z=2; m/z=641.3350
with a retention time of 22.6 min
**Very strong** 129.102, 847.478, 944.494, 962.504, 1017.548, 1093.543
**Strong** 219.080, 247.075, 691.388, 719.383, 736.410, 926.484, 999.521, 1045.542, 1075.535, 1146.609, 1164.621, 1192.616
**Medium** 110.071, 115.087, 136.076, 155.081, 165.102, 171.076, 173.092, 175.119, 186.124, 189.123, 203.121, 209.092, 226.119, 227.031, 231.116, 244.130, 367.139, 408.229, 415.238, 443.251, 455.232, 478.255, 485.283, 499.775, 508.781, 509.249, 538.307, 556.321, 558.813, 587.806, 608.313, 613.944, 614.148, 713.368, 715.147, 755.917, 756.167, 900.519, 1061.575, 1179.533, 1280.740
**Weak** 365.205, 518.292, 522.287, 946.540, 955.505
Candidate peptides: {"EARKAYKDMVA": "high"}
Monoisotopic mass: 1280.6547 Da
Precursor mass error: +0.6 ppm
Backbone bonds with an ion: 7 of 10
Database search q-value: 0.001
Taxon: Homo sapiens
Observed mass: 1280.655 Da
Fragment matches: 136.076 immonium Y; 173.092 a(2); 189.123 y(2); 203.121 int MV-CO; 219.080 int DM-CO; 231.116 int MV; 244.130 int KD; 247.075 int DM; 415.238 b(7)-H2O(2+); 485.283 b(4); 538.307 b(5)-H2O; 556.321 b(5); 587.806 b(10)-H2O(2+); 691.388 a(6); 719.383 b(6); 847.478 b(7); 944.494 b(8)-H2O; 962.504 b(8); 1075.535 b(9)-H2O; 1093.543 b(9); 1164.621 a(10); 1192.616 b(10)

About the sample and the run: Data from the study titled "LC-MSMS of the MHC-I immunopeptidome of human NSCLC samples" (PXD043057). The sample was obtained from Homo sapiens. Experimental condition: material: lung tumor tissue; clinical group: non-small cell lung carcinoma; extract: MHC class I immunoprecipitation (W6/32), eluted peptides. No enzymatic digestion preceded the measurement of these peptides. Source instrument: orbitrap.